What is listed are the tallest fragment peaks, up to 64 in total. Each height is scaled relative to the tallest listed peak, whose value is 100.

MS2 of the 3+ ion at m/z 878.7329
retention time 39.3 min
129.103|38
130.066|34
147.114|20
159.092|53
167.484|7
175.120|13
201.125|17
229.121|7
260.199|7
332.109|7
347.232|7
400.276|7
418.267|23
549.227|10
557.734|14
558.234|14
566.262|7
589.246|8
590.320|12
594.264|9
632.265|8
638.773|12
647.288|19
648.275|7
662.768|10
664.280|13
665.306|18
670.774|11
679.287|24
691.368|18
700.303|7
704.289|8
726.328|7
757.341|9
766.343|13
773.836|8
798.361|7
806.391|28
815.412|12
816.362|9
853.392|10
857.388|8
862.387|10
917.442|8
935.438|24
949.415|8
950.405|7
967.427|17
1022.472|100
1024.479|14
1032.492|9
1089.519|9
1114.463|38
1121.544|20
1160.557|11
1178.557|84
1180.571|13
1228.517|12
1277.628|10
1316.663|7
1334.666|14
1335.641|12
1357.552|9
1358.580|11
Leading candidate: DINNHATSNM[+15.9949]WGVGVSEDTGDASIK - 99%
Error: +4.0 ppm | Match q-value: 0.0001 | Taxon: Saccharomyces cerevisiae
Fragment assignments:
ion	m/z
y1-H2O	129.103
y1	147.114
imm(W)	159.092
a2	201.125
b2	229.121
y2	260.199
int SED	332.109
y3	347.232
y4	418.267
b10-NH3++	549.227
b10++	557.734
b10++ 13C	558.234
y6	590.320
b5	594.264
b6-H2O	647.288
b6-NH3	648.275
b6	665.306
b12-NH3++	670.774
b12++	679.287
y7	691.368
b14++	757.341
b7	766.343
b15-NH3++	798.361
y8	806.391
b8	853.392
y9-H2O	917.442
y9	935.438
b9-H2O	949.415
b9-NH3	950.405
b9	967.427
y10	1022.472
y21++	1089.519
b10	1114.463
y11	1121.544
y12-H2O	1160.557
y12	1178.557
y13	1277.628
y14-H2O	1316.663
y14	1334.666
b12	1357.552

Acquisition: Organism(s): Saccharomyces cerevisiae. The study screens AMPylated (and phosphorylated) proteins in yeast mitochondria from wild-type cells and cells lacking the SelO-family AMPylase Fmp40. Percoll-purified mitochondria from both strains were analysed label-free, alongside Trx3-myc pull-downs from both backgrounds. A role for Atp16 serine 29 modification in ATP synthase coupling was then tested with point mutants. The sample: material: mitochondria; genotype: wild type; method: Orbitrap Exploris 480, DDA positive mode. Enzymatic digestion was performed using trypsin. The fragmentation method was HCD.